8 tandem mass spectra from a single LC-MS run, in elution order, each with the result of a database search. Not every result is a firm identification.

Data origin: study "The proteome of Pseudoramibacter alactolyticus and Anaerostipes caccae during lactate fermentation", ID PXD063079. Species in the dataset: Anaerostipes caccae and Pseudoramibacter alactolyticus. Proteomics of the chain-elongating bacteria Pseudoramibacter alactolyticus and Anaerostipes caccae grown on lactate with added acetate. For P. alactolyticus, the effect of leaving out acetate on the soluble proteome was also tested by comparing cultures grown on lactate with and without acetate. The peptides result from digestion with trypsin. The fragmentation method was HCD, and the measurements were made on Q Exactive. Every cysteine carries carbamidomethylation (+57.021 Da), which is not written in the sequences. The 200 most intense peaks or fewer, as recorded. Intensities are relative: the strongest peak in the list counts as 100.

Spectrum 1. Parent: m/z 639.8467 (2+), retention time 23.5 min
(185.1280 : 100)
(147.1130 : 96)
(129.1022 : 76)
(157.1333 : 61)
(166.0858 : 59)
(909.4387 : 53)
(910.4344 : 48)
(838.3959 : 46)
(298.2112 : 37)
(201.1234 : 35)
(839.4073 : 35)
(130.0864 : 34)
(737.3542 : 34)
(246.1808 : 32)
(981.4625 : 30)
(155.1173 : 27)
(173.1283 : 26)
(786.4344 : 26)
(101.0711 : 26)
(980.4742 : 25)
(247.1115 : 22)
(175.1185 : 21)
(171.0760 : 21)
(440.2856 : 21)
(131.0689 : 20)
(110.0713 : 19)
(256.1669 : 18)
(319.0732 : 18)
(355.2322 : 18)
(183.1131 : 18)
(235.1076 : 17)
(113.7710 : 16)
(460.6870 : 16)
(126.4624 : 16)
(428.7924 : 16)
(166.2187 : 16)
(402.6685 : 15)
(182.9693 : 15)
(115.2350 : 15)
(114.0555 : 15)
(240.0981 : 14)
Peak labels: 175.1185 y(1), 737.3542 y(7), 838.3959 y(8), 909.4387 y(9), 980.4742 y(10), 185.1280 b(2), 298.2112 b(3), 440.2856 b(5), 157.1333 a(2), 256.1669 internal IAA, 910.4344 y(9) isotope
Best candidate: AIIAATSGGYTPR isolated at M+1 - 99%
Monoisotopic mass: 1276.6776 Da
Share of listed intensity explained: 37%
Order not shown by the fragments: A1-I2, S7-P12

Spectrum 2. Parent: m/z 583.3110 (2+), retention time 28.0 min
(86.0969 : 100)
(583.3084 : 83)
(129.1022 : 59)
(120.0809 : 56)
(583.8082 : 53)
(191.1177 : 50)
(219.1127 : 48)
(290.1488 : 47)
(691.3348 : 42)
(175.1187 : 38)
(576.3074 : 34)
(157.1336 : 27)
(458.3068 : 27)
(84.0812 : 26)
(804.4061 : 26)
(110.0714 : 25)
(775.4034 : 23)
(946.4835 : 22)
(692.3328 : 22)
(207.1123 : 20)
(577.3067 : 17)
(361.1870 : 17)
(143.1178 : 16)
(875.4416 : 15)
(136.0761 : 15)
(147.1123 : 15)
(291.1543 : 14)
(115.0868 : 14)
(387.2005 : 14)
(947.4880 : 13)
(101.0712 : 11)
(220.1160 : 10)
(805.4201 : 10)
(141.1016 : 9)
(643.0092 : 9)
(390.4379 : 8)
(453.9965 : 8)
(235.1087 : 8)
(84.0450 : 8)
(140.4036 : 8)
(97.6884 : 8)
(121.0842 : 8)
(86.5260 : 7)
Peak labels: 175.1187 y(1), 576.3074 y(6), 691.3348 y(7), 804.4061 y(8), 875.4416 y(9), 946.4835 y(10), 219.1127 b(2), 290.1488 b(3), 361.1870 b(4), 191.1177 a(2), 86.0969 imm(L/I), 120.0809 imm(F), 121.0842 imm(F) isotope, 220.1160 b(2) isotope, 291.1543 b(3) isotope, 577.3067 y(6) isotope, 692.3328 y(7) isotope, 947.4880 y(10) isotope
Best candidate: AFAAIDGSGLSR isolated at M+1 - 90%
Monoisotopic mass: 1163.5935 Da
Share of listed intensity explained: 53%
Order not shown by the fragments: A1-F2, G7-S11

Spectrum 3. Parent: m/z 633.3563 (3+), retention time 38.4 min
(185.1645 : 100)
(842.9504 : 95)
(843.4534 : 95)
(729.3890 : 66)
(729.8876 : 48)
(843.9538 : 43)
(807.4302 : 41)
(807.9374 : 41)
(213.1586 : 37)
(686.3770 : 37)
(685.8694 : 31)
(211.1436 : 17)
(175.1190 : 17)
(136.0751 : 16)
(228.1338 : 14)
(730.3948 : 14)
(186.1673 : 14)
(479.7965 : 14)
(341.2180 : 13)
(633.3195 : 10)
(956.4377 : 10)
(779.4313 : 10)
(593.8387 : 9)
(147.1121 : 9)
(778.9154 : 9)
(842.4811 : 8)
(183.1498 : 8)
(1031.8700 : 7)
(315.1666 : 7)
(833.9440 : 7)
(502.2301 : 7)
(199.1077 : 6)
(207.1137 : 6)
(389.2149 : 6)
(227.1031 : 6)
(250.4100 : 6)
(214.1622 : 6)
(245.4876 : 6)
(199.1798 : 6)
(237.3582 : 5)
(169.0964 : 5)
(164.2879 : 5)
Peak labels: 175.1190 y(1), 479.7965 y(9)++, 685.8694 y(13)++, 729.3890 y(14)++, 778.9154 y(15)++, 807.4302 y(16)++, 842.9504 y(17)++, 213.1586 b(2), 341.2180 b(4), 842.4811 y(8)-NH3, 833.9440 y(17)-H2O++, 185.1645 a(2), 199.1077 internal PE-CO, 227.1031 internal PE, 228.1338 internal VAG, 315.1666 internal AGVS, 186.1673 a(2) isotope, 214.1622 b(2) isotope, 686.3770 y(13)++ isotope, 729.8876 y(14)++ isotope, 730.3948 y(14)++ 2nd isotope, 807.9374 y(16)++ isotope, 843.4534 y(17)++ isotope, 843.9538 y(17)++ 2nd isotope
Best candidate: LVAGVSPEADVLTAAATRR isolated at M+1 - 90%
Monoisotopic mass: 1896.0429 Da
Share of listed intensity explained: 84%
Order not shown by the fragments: L1-V2, P7-D10, V11-R18

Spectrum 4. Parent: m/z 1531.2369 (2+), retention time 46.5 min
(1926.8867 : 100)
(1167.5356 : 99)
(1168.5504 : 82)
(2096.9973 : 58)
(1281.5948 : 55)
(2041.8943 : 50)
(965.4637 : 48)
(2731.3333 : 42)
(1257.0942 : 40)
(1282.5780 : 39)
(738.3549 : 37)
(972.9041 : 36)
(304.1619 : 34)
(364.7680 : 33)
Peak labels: 304.1619 y(2), 1167.5356 y(11), 1282.5780 y(12), 1926.8867 y(18), 2096.9973 y(20), 965.4637 b(8)
Best candidate: LPYEYALDGISNTQTIN[Deamidated]PGALGHSEDER - 25%; else LPYEYALDGISN[Deamidated]TQTINPGALGHSEDER - 15%; else LPYEYALDGISNTQTINPGALGHSEDER isolated at M+1 - 10%; else LPYEYALDGISNTQ[Deamidated]TINPGALGHSEDER - 5%

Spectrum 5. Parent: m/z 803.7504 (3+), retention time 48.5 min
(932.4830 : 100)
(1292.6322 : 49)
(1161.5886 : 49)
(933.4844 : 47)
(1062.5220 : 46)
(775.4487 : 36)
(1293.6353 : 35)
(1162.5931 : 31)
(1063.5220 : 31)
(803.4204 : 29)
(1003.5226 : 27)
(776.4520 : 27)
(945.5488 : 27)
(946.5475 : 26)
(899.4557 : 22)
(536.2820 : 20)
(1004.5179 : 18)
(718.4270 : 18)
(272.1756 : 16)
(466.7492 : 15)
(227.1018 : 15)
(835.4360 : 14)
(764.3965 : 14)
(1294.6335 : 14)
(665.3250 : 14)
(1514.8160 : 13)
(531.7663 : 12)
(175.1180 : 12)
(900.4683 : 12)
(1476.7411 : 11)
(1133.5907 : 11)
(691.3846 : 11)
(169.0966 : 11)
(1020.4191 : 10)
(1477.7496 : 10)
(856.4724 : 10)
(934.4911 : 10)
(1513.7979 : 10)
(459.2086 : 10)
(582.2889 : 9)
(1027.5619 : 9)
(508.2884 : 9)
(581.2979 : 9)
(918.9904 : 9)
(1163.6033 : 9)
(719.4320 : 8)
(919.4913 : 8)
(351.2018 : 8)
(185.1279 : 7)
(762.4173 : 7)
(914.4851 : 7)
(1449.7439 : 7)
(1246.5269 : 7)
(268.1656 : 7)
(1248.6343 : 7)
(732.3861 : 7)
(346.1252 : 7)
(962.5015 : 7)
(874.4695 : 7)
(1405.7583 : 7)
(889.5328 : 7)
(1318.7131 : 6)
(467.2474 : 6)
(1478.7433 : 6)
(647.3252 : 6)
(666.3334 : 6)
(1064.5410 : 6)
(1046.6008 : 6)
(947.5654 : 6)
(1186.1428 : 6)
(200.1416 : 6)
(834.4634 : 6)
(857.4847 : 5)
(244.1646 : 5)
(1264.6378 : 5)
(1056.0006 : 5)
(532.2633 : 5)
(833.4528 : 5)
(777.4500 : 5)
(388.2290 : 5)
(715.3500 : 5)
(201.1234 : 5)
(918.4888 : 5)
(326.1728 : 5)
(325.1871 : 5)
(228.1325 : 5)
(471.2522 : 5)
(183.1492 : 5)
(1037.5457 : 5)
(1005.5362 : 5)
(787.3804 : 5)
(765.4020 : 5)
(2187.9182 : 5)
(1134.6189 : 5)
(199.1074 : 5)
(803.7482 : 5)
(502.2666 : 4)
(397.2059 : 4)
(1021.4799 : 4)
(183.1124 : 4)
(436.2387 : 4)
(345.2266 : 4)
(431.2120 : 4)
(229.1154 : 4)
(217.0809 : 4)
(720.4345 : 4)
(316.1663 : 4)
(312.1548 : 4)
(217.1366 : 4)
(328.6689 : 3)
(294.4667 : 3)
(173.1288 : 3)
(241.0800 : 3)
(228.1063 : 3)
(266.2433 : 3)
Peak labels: 351.2018 y(3), 536.2820 y(5), 665.3250 y(6), 764.3965 y(7), 835.4360 y(8), 932.4830 y(9), 466.7492 y(9)++, 1003.5226 y(10), 502.2666 y(10)++, 185.1279 b(2), 899.4557 b(8), 1062.5220 b(9), 531.7663 b(9)++, 1161.5886 b(10), 581.2979 b(10)++, 1292.6322 b(11), 1476.7411 b(13), 914.4851 y(9)-H2O, 1133.5907 a(10), 1264.6378 a(11), 169.0966 internal AP, 268.1656 internal PAV, 316.1663 internal MIA, 397.2059 internal PAVE, 582.2889 internal PAVEGQ, 467.2474 y(9)++ isotope, 532.2633 b(9)++ isotope, 666.3334 y(6) isotope, 765.4020 y(7) isotope, 933.4844 y(9) isotope, 934.4911 y(9) 2nd isotope, 1004.5179 y(10) isotope, 1063.5220 b(9) isotope, 1162.5931 b(10) isotope, 1163.6033 b(10) 2nd isotope, 1293.6353 b(11) isotope, 1294.6335 b(11) 2nd isotope, 1477.7496 b(13) isotope, 1478.7433 b(13) 2nd isotope
Best candidate: AIQSDREVYVMIAPAVEGQFGK isolated at M+1 - 99%
Monoisotopic mass: 2407.2206 Da
Share of listed intensity explained: 54%
Order not shown by the fragments: A1-I2, Q3-V8, G18-Q19, F20-K22

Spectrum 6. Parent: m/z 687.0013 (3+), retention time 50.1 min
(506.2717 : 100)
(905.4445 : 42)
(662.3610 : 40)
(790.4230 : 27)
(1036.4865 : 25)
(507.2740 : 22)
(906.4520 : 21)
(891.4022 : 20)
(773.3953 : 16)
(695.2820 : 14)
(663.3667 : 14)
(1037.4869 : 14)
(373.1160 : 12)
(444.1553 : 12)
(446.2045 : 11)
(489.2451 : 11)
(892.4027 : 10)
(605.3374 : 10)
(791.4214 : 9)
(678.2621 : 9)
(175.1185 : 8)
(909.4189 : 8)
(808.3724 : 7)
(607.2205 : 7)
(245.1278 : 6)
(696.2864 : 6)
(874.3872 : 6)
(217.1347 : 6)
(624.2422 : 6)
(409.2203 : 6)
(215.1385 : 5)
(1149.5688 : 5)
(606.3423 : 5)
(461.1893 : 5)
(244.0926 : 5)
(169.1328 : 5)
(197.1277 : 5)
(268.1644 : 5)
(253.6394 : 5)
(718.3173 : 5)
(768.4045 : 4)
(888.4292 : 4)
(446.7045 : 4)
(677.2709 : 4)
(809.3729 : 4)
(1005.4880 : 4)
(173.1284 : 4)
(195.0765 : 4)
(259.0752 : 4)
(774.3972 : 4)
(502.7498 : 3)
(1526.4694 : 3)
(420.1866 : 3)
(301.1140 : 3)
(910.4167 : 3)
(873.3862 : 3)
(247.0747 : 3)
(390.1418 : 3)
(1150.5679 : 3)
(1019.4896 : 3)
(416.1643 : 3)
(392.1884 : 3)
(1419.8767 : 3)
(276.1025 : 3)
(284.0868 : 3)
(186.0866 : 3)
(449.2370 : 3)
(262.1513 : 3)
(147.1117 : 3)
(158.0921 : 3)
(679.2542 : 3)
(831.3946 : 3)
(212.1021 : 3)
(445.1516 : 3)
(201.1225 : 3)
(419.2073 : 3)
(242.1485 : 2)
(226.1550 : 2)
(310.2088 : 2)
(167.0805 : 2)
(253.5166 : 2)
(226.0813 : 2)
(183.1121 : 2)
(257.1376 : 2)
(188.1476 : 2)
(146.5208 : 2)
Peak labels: 175.1185 y(1), 262.1513 y(2), 409.2203 y(3), 506.2717 y(4), 253.6394 y(4)++, 605.3374 y(5), 662.3610 y(6), 790.4230 y(7), 905.4445 y(8), 1036.4865 y(9), 1149.5688 y(10), 276.1025 b(2), 390.1418 b(3), 461.1893 b(4), 624.2422 b(5), 695.2820 b(6), 808.3724 b(7), 909.4189 b(8), 158.0921 y(1)-NH3, 245.1278 y(2)-NH3, 392.1884 y(3)-NH3, 489.2451 y(4)-NH3, 773.3953 y(7)-NH3, 888.4292 y(8)-NH3, 212.1021 b(2)-CH4SO, 259.0752 b(2)-NH3, 373.1160 b(3)-NH3, 444.1553 b(4)-NH3, 607.2205 b(5)-NH3, 677.2709 b(6)-H2O, 678.2621 b(6)-NH3, 891.4022 b(8)-H2O, 169.1328 internal VP-CO, 186.0866 internal NA, 197.1277 internal VP, 215.1385 internal LT, 244.0926 internal DQ, 247.0747 internal MD, 301.1140 internal DQG, 420.1866 internal NAYA, 449.2370 internal YALT, 507.2740 y(4) isotope, 606.3423 y(5) isotope, 663.3667 y(6) isotope, 696.2864 b(6) isotope, 774.3972 y(7)-NH3 isotope, 791.4214 y(7) isotope, 809.3729 b(7) isotope, 892.4027 b(8)-H2O isotope, 906.4520 y(8) isotope, 910.4167 b(8) isotope, 1037.4869 y(9) isotope, 1150.5679 y(10) isotope
Best candidate: QM[Oxidation]NAYALTLMDQGVPFSR isolated at M+1 - 99%
Monoisotopic mass: 2056.9710 Da
Share of listed intensity explained: 84%
Order not shown by the fragments: Q1-M2

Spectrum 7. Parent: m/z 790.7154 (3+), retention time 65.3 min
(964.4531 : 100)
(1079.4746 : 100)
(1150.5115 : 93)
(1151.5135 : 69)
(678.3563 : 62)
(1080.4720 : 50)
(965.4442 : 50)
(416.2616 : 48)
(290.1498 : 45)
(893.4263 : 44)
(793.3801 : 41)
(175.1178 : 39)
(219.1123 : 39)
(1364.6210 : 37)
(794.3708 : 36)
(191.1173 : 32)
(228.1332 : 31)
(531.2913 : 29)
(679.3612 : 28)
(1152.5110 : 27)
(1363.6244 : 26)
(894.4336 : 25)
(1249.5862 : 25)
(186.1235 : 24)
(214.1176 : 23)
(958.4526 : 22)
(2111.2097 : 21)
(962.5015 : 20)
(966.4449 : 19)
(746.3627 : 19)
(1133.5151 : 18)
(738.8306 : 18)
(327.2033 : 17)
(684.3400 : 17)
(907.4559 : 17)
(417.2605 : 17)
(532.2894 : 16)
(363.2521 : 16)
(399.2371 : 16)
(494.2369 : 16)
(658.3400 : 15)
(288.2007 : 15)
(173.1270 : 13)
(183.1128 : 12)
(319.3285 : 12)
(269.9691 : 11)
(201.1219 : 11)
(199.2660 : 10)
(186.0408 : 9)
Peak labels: 175.1178 y(1), 288.2007 y(2), 416.2616 y(3), 531.2913 y(4), 678.3563 y(5), 793.3801 y(6), 964.4531 y(8), 1079.4746 y(9), 1150.5115 y(10), 1249.5862 y(11), 1363.6244 y(12), 219.1123 b(2), 290.1498 b(3), 494.2369 b(5), 794.3708 b(7), 893.4263 b(8), 399.2371 y(3)-NH3, 958.4526 y(17)-NH3++, 191.1173 a(2), 186.1235 internal NV-CO, 214.1176 internal NV, 228.1332 internal IN, 327.2033 internal NVI, 532.2894 y(4) isotope, 679.3612 y(5) isotope, 894.4336 b(8) isotope, 1080.4720 y(9) isotope, 1151.5135 y(10) isotope, 1152.5110 y(10) 2nd isotope, 1364.6210 y(12) isotope
Best candidate: FAAFGWNVINVADGNDFDQLR isolated at M+1 - 98%
Monoisotopic mass: 2368.1236 Da
Share of listed intensity explained: 78%
Order not shown by the fragments: F1-A2, F4-G5, W6-N7, G14-N15

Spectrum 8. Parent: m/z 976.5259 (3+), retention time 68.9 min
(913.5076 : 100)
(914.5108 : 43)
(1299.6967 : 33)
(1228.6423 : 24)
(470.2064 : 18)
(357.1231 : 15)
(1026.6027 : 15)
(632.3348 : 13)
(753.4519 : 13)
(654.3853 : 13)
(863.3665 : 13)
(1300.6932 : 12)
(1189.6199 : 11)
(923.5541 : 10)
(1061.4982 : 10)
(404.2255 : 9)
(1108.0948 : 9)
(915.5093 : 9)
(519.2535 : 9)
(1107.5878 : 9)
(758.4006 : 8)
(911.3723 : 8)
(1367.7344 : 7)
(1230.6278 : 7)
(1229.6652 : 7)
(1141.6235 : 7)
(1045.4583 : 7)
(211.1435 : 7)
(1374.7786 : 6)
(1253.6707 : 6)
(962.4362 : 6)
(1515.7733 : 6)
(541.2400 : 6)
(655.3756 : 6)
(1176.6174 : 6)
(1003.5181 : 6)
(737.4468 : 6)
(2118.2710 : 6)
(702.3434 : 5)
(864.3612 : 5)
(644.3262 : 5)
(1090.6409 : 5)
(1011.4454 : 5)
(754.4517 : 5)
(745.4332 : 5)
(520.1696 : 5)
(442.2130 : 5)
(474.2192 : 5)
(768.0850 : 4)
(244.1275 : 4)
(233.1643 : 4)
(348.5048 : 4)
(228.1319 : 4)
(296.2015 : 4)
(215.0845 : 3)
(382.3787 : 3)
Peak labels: 404.2255 y(3), 519.2535 y(4), 632.3348 y(5), 745.4332 y(6), 913.5076 y(8), 1026.6027 y(9), 1141.6235 y(10), 1228.6423 y(11), 1299.6967 y(12), 244.1275 b(2), 654.3853 b(6), 753.4519 b(7), 923.5541 b(9), 1253.6707 b(13), 1367.7344 b(14), 1107.5878 b(12)-NH3, 211.1435 internal PL, 754.4517 b(7) isotope, 914.5108 y(8) isotope, 915.5093 y(8) 2nd isotope, 1300.6932 y(12) isotope
Best candidate: KDSPLIVGLGSGENFIASDIPAILDQTR isolated at M+1 - 90%; else KDSPLIVGLGSGEN[Deamidated]FIASDIPAILDQTR - 10%
Monoisotopic mass: 2925.5448 Da
Share of listed intensity explained: 60%
Order not shown by the fragments: K1-D2, S3-I6, G8-L9, G10-E13, F15-I16, P21-A22, Q26-R28